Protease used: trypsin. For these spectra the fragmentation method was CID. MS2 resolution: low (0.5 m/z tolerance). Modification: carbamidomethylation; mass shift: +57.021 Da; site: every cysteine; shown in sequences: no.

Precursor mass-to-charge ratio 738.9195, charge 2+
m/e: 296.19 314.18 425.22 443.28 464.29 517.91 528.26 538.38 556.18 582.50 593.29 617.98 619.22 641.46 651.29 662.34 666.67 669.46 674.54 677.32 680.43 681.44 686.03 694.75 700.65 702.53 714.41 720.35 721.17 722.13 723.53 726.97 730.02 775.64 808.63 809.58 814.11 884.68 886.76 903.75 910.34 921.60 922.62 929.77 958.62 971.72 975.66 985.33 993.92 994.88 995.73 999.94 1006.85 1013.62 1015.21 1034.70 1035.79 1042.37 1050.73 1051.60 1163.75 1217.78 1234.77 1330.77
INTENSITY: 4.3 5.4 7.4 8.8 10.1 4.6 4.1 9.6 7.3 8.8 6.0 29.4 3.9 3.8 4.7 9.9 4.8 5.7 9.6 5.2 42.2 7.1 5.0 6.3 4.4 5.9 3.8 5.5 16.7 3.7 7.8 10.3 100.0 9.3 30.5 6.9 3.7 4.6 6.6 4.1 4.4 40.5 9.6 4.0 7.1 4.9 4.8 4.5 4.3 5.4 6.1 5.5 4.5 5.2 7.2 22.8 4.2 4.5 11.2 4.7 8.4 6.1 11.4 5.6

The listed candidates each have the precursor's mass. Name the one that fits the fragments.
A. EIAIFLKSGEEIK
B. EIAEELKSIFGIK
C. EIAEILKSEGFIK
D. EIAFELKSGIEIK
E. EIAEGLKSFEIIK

The answer is EIAEILKSEGFIK, option C.

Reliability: near certain, 99%
Explained peaks:
m/z 296.19: b3-H2O
m/z 314.18: b3
m/z 425.22: b4-H2O
m/z 443.28: b4
m/z 464.29: y4
m/z 517.91: y9++
m/z 528.26: a5
m/z 538.38: b5-H2O
m/z 582.50: y10++
m/z 593.29: y5
m/z 617.98: y11++
m/z 641.46: a6
m/z 662.34: y6-H2O
m/z 669.46: b6
m/z 674.54: y12++
m/z 680.43: y6
m/z 681.44: y6 isotope
m/z 730.02: precursor-H2O++
m/z 808.63: y7
m/z 809.58: y7 isotope
m/z 884.68: b8
m/z 921.60: y8
m/z 922.62: y8 isotope
m/z 995.73: b9-H2O
m/z 1013.62: b9
m/z 1034.70: y9
m/z 1035.79: y9 isotope
m/z 1163.75: y10
m/z 1234.77: y11
m/z 1330.77: b12